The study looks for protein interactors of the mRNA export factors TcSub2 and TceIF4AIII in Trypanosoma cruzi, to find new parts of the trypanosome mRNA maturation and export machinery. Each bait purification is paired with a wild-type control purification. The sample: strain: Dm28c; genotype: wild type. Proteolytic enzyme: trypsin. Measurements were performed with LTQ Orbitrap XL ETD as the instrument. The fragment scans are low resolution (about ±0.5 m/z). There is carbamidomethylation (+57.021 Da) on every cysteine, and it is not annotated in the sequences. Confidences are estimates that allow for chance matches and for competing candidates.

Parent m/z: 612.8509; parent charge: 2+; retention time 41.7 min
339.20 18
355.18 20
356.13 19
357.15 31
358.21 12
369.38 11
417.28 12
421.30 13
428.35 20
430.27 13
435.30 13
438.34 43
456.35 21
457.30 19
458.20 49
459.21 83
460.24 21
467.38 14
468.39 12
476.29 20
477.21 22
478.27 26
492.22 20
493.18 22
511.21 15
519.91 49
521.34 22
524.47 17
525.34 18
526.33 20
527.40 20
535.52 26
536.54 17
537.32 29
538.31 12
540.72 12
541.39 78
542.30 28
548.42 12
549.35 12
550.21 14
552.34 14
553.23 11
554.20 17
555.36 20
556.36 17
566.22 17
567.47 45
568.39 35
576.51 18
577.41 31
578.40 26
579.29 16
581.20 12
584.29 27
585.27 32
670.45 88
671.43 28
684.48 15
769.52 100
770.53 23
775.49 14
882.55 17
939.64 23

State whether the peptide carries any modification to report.
Nope.

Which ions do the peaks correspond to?
- 769.52: y7
- 670.45: y6
- 541.39: y5
- 519.91: y10^2
- 438.34: b5-H2O
- 537.32: b6-H2O
- 671.43: y6+i
- 542.30: y5+i
- 770.53: y7+i
- 939.64: y9
- 456.35: b5
- 428.35: a5
- 555.36: b6
- 882.55: y8 or b9
- 684.48: b7
- 538.31: b6-H2O+i

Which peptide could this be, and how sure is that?
VSVGLVEPTAPR 0.99

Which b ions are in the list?
b5, b6 and b7.